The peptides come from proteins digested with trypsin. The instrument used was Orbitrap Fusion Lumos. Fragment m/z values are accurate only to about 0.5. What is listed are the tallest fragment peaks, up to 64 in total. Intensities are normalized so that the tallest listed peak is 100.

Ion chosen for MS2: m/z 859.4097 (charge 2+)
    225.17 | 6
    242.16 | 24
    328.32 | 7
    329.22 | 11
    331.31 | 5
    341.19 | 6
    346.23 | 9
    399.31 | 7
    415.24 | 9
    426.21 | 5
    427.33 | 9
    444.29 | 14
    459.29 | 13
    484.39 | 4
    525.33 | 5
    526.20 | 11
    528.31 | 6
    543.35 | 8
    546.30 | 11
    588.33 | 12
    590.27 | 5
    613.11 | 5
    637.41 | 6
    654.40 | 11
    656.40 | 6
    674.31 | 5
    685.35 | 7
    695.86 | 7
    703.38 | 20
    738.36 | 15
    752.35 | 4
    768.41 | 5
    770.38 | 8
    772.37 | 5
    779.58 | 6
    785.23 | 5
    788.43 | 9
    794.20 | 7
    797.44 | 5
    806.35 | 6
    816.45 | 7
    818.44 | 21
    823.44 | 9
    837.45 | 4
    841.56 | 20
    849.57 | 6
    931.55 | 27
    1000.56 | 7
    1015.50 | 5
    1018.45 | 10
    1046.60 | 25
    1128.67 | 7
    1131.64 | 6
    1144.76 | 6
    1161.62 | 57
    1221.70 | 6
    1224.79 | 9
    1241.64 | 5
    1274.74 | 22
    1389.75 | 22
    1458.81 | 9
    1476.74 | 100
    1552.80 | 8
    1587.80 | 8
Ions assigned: y3 = 346.23, y9 = 1046.60, y10 = 1161.62, y11 = 1274.74, y12 = 1389.75, y13 = 1476.74, b2 = 242.16, b3 = 329.22, b4 = 444.29, y3-H2O = 328.32, y13-H2O = 1458.81, y14-NH3 = 1587.80, b2-NH3 = 225.17, b4-H2O = 426.21, b4-NH3 = 427.33, b6-H2O = 654.40, b11-H2O = 1241.64, y4 or y8++ = 459.29
Proposed peptide: LQSDLDELDDDIQAK, near certain
Modified residues: none
Chemical formula: C71H116N18O31
Intensity explained: 49%
Bonds covered: 6 of 14
Measured neutral mass: 1716.805 Da
Stretches of unproven order: L1-Q2, E7-I12, Q13-K15